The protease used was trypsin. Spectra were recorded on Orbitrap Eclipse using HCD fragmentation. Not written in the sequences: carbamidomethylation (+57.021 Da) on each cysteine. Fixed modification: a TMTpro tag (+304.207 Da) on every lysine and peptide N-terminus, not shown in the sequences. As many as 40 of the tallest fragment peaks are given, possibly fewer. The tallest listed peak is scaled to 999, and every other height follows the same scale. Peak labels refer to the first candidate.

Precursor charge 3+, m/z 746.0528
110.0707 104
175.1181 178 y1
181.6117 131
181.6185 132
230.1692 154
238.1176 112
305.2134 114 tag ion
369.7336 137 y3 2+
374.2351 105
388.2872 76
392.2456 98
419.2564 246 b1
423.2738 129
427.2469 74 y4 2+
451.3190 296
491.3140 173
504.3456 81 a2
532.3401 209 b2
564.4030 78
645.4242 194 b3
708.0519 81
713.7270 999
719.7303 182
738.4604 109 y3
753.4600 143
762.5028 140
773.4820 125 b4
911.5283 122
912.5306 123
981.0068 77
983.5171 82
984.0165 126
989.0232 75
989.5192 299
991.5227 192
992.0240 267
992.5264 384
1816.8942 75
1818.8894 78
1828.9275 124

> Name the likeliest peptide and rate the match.
NLLQQS[Phospho]WEDMKR
Conf.: 99%

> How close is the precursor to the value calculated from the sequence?
From the calculated m/z, 746.0529, an error of -0.1 ppm follows.